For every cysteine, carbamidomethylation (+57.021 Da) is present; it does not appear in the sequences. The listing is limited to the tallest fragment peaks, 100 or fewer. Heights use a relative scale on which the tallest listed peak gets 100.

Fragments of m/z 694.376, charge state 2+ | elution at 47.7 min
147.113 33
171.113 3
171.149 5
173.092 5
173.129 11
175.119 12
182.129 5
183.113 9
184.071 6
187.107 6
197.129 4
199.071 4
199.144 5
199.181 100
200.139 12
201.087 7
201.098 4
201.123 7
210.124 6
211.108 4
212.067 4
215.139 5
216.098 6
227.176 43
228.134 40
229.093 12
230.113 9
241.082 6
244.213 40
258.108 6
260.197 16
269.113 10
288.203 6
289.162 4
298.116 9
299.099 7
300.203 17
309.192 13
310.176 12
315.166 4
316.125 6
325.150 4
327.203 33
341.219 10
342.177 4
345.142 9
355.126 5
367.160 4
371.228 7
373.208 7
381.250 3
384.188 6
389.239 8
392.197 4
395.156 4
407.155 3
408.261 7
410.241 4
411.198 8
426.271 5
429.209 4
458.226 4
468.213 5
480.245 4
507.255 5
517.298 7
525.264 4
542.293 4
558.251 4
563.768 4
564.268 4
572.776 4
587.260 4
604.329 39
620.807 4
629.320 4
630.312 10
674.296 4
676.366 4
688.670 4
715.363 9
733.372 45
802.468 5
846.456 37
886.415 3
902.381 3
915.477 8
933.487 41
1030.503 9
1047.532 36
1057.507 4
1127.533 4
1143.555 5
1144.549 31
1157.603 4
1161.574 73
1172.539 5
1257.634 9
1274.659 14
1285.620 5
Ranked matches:
1) ILNNSLESQEIK	almost certain, 99%
Modified residues: none | Monoisotopic mass: 1386.7355 Da | Cleavages seen: 11 of 11 | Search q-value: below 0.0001 | Measured neutral mass: 1386.737 Da | Order taken from the database: none
Interpreted peaks: y1 at 147.113, y2 at 260.197, y3 at 389.239, y4 at 517.298, y5 at 604.329, y6 at 733.372, y7 at 846.456, y8 at 933.487, y9 at 1047.532, y10 at 1161.574, y11 at 1274.659, b2 at 227.176, b3 at 341.219, b5 at 542.293, y3-H2O at 371.228, y6-H2O at 715.363, y8-H2O at 915.477, y9-NH3 at 1030.503, y10-H2O at 1143.555, y10-NH3 at 1144.549, y10-NH3^2+ at 572.776, y11-NH3 at 1257.634, y11-NH3^2+ at 629.320, b5-NH3 at 525.264, a2 at 199.181, internal SL-CO at 173.129, internal SL-H2O at 183.113, internal LN-CO at 200.139, internal NN-CO at 201.098, internal SL at 201.123, internal SQ at 216.098, internal LN at 228.134, internal NN at 229.093, internal QE-CO at 230.113, internal QE at 258.108, internal NNS-H2O at 298.116, internal NSL at 315.166, internal NNS at 316.125, internal LNN at 342.177, internal ESQ at 345.142, internal LNNS at 429.209, internal LESQ at 458.226

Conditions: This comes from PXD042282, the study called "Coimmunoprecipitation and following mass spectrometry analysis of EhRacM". Derived from Entamoeba histolytica HM-1:IMSS. Recorded for this sample: strain: HM-1:IMSS; material: trophozoites; genotype: empty vector (pEhEx-HA mock); treatment: DSP crosslinking; medium: BIS medium; extract: anti-HA co-immunoprecipitation eluate. Protease for the digest: trypsin. The measurements were made on Orbitrap Fusion Lumos.